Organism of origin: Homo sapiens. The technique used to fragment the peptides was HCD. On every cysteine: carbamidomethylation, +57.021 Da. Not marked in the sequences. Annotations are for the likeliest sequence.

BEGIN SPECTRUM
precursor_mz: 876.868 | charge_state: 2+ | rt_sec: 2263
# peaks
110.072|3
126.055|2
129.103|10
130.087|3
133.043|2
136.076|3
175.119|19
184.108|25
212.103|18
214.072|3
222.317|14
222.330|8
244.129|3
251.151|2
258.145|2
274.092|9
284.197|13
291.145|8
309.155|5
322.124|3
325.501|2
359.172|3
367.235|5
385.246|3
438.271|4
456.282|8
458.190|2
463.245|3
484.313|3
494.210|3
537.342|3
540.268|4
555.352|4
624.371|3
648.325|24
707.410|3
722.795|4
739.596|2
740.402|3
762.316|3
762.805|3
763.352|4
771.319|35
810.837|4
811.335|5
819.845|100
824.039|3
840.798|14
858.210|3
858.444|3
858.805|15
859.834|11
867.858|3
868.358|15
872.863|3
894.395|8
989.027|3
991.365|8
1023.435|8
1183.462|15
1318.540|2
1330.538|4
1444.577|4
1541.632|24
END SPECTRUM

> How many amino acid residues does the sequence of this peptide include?
It has 14 residues.

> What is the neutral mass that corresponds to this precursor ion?
1751.721 Da. Working: subtract the proton mass 1.00728 from the m/z, then multiply by 2.

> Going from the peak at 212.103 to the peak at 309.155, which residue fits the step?
Peak-to-peak difference 97.052; matches proline (P), residue mass 97.053.

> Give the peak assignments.
y1 at 175.119, y3 at 463.245, y5 at 648.325, y6 at 763.352, y7 at 894.395, y8 at 1023.435, y9 at 1183.462, y10 at 1330.538, y11 at 1444.577, y11 2+ at 722.795, y12 at 1541.632, y12 2+ at 771.319, y13 2+ at 819.845, b2 at 212.103, b3 at 309.155, y12-H2O 2+ at 762.316, y12-NH3 2+ at 762.805, y13-H2O 2+ at 810.837, y13-NH3 2+ at 811.335, b3-H2O at 291.145, a2 at 184.108, parent-H2O 2+ at 867.858, parent-NH3 2+ at 868.358, int. PNF at 359.172, imm(C(cam)) at 133.043

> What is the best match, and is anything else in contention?
NPPNFCEMDGQCKR (secure)

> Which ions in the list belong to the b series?
b2 and b3.

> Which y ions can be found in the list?
y1, y3, y5, y6, y7, y8, y9, y10, y11, y12 and y13.

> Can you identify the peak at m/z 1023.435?
The annotation at m/z 1023.435 is y8, which stands for the last 8 residues (EMDGQCKR), charge 1+.

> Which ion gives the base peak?
The peak at m/z 819.845 is assigned to y13 2+, which represents the last 13 residues (PPNFCEMDGQCKR), charge 2+.